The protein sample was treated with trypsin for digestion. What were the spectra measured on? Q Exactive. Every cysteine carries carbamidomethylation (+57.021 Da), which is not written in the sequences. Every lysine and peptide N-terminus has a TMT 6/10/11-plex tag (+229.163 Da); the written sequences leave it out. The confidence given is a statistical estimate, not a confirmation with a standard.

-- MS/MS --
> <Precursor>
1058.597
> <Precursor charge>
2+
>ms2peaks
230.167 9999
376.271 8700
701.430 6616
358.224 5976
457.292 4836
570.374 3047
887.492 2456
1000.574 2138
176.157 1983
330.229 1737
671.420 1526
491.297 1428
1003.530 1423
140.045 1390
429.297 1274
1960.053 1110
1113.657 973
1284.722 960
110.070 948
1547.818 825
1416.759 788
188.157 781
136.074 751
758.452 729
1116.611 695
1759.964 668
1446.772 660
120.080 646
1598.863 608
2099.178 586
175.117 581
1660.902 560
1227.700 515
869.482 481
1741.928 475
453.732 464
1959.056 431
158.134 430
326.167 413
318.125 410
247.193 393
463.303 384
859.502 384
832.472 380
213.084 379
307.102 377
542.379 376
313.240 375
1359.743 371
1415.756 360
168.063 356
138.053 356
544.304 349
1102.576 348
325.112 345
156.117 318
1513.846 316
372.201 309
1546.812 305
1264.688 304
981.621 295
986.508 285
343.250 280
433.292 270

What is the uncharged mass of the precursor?
By the relation M = (m/z − 1.00728) × 2, M is 2115.179 Da.

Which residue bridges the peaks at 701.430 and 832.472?
The separation is 131.042, consistent with methionine (M) at residue mass 131.040.

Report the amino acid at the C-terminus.
Lysine, K.

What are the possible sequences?
QVITSELINGMPLDK
Assignment confidence: 99%

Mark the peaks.
intact tag 230.167, int(TSE) 318.125, int(PLD) 326.167, a1 330.229, b1 358.224, y1 376.271, a2 429.297, b2 457.292, y2 491.297, a3 542.379, b3 570.374, b4 671.420, y4 701.430, b5 758.452, y5 832.472, a6 859.502, b6-H2O 869.482, b6 887.492, y7-NH3 986.508, b7 1000.574, y7 1003.530, b8 1113.657, y8 1116.611, b9 1227.700, b10 1284.722, b11 1415.756, y12 1546.812, y14-NH3 1741.928